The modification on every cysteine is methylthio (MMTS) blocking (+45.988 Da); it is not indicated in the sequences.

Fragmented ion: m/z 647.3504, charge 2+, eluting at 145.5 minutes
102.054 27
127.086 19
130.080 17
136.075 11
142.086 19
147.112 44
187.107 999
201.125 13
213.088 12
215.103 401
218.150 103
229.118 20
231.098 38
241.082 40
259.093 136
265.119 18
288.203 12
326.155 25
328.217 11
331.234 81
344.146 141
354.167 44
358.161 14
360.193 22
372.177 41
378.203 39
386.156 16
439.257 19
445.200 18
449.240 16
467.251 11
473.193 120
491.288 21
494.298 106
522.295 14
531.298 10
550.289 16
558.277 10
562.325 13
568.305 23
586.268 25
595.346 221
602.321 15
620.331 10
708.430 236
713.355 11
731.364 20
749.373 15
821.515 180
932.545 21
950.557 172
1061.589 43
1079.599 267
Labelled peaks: 102.054 [imm. E] | 136.075 [imm. Y] | 147.112 [y1] | 187.107 [a2] | 201.125 [y2-NH3] | 215.103 [b2] | 218.150 [y2] | 229.118 [int(VE)] | 231.098 [int(EE-CO)] | 241.082 [int(EE-H2O)] | 259.093 [int(EE)] | 265.119 [int(TY)] | 331.234 [y3] | 344.146 [b3] | 354.167 [int(EEL-H2O)] | 358.161 [int(VEE)] | 360.193 [int(LTY-H2O)] | 372.177 [int(EEL)] | 378.203 [int(LTY)] | 449.240 [int(TYLA)] | 473.193 [b4] | 491.288 [int(LLTY)] | 494.298 [y4] | 531.298 [y9-H2O(2+)] | 558.277 [a5] | 586.268 [b5] | 595.346 [y5] | 708.430 [y6] | 821.515 [y7] | 932.545 [y8-H2O] | 950.557 [y8] | 1061.589 [y9-H2O] | 1079.599 [y9]
Sequences that fit:
* DVEELLTYLAK (99%)
Modified residues: none; Elemental formula: C59H96N12O20; Precursor error: -0.1 ppm; Backbone bonds with an ion: 9 of 10; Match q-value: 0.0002; From protein: fructose-bisphosphatase (HPBE_LOCUS16300, A0A3P8BJH0); Neutral mass: 1292.686 Da

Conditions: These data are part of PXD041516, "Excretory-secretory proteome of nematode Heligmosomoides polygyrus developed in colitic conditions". The sample material stems from Heligmosomoides polygyrus bakeri. Recorded for this sample: material: excretory-secretory products; time: L4 stage (6 days post infection). Digested with trypsin. Instrument: LTQ Orbitrap Elite.